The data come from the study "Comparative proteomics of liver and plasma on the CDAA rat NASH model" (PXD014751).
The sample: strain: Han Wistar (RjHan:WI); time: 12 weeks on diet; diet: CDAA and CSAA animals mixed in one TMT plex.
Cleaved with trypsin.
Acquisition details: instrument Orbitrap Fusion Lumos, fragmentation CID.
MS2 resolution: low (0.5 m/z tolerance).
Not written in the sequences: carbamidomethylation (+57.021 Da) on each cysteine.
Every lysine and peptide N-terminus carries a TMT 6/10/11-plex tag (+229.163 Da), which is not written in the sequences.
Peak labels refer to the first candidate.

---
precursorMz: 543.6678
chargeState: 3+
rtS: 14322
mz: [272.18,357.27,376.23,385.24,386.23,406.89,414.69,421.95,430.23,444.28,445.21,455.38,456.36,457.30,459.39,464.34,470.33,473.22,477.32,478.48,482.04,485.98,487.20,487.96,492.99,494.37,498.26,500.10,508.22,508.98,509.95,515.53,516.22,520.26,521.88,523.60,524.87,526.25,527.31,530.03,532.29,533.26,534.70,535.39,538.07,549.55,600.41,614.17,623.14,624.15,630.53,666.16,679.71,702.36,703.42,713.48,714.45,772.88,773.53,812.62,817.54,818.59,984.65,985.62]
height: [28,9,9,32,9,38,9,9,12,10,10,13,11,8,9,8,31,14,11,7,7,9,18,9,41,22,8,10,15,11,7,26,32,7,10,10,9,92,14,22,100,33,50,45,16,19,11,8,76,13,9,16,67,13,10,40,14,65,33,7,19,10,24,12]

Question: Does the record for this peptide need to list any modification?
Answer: No, none to report.

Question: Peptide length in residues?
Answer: A total of 13 residues.

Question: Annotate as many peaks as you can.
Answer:
272.18,y2
385.24,y3
532.29,y4
702.36,y6
817.54,y7
515.53,y9++
600.41,b4
713.48,b5
812.62,b6
406.89,b6++
464.34,b7++
984.65,b8
492.99,b8++
549.55,b9++
623.14,b10++
679.71,b11++
455.38,b7-H2O++
386.23,y3 isotope
533.26,y4 isotope
714.45,b5 isotope
818.59,y7 isotope
985.62,b8 isotope

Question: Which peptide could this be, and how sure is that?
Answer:
- IISGIVDGIFLPR | near certain, 99%

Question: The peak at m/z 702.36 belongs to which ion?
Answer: It is y6 at m/z 702.36: the last 6 residues (GIFLPR), charge 1+.

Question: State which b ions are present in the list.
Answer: b4, b5, b6, b7, b8, b9, b10 and b11.